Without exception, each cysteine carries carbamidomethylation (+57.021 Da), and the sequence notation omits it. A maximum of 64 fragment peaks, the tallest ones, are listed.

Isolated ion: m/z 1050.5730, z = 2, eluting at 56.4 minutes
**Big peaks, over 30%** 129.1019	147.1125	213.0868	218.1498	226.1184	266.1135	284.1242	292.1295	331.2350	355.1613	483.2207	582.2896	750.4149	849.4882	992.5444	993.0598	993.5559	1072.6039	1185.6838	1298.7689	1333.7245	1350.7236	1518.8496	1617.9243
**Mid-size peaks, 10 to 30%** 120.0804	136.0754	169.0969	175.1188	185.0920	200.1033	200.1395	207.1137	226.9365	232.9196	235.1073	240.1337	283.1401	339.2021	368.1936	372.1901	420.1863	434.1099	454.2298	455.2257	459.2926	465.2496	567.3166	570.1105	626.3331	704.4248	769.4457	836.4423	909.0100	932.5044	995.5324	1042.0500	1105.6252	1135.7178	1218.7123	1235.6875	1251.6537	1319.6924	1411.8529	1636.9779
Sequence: DPAAQIGKDLLEVYQQIAK 0.99
Mods: none | Formula: C94H154N24O30 | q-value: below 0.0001 | Order taken from the database: I6-E12, Y14-Q15
Fragment annotation:
| m/z | ion |
|---|---|
| 147.1125 | y1 |
| 218.1498 | y2 |
| 331.2350 | y3 |
| 459.2926 | y4 |
| 750.4149 | y6 |
| 849.4882 | y7 |
| 1617.9243 | y14 |
| 909.0100 | y16^2+ |
| 993.0598 | y18^2+ |
| 213.0868 | b2 |
| 284.1242 | b3 |
| 355.1613 | b4 |
| 483.2207 | b5 |
| 1251.6537 | b12 |
| 626.3331 | b12^2+ |
| 1350.7236 | b13 |
| 129.1019 | y1-18 |
| 200.1395 | y2-18 |
| 266.1135 | b3-18 |
| 185.0920 | a2 |
| 455.2257 | a5 |
| 1042.0500 | p-17^2+ |
| 169.0969 | int PA |
| 200.1033 | int AQ |
| 240.1337 | int PAA |
| 292.1295 | int YQ |
| 368.1936 | int PAAQ |
| 420.1863 | int YQQ |
| 136.0754 | imm(Y) |
| 993.5559 | y18^2+ iso1 |
Probable second peptide in the scan: FSLDPQLIIGEIDIEKLR/2 at m/z 1050.09, with y1 175.1188, b2 235.1073, y9 1072.6039, y10 1185.6838, y11 1298.7689, y12 1411.8529

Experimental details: The biological source of the sample is Prevotella intermedia ATCC 25611 = DSM 20706. Conditions of this sample: strain: ATCC 25611; medium: brain-heart infusion and tryptic soy broth with hemin, vitamin K and cysteine; time: 24 h growth. Peptides were generated by digestion with trypsin. Instrument = Orbitrap Fusion Lumos.